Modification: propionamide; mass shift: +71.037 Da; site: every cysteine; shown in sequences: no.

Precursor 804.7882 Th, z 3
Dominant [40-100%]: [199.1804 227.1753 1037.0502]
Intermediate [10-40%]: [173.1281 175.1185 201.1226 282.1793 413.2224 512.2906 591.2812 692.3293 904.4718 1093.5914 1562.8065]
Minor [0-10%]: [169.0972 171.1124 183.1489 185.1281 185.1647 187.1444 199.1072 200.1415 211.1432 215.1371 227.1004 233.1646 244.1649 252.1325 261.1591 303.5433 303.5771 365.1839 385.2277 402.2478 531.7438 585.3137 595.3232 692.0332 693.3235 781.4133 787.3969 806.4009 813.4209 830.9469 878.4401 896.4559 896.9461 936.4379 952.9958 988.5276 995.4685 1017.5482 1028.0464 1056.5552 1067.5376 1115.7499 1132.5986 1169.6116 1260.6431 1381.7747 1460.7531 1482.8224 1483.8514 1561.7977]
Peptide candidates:
  ILIPALMVTAEKDLVLTPEMSK (prob. 0.99)
Formula: C109H190N24O32S2
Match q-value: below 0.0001
Peak assignments:
365.1839 → y3
591.2812 → y5
692.3293 → y6
904.4718 → y8
1017.5482 → y9
1132.5986 → y10
1460.7531 → y13
1561.7977 → y14
781.4133 → y14++
830.9469 → y15++
896.4559 → y16++
952.9958 → y17++
988.5276 → y18++
1037.0502 → y19++
1093.5914 → y20++
227.1753 → b2
787.3969 → y7-H2O
1028.0464 → y19-H2O++
199.1804 → a2
169.0972 → internal-PA
171.1124 → internal-TP-CO
173.1281 → internal-VT-CO
183.1489 → internal-IP-CO
185.1281 → internal-AL
187.1444 → internal-LT-CO
199.1072 → internal-TP
201.1226 → internal-VT
211.1432 → internal-IP
215.1371 → internal-LT
227.1004 → internal-PE
282.1793 → internal-IPA
413.2224 → internal-PALM
512.2906 → internal-PALMV
1562.8065 → y14 M+1

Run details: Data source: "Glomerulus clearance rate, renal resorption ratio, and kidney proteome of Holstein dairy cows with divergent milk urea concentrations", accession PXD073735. This sample is of Bos taurus origin. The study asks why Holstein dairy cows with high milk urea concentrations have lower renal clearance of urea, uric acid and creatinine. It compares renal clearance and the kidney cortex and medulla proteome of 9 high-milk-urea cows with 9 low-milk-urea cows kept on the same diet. Sample details: strain: German Holstein; material: kidney cortex and medulla; medium: total mixed ration, 15% crude protein. Enzyme: trypsin. The instrument in this experiment was Q Exactive HF.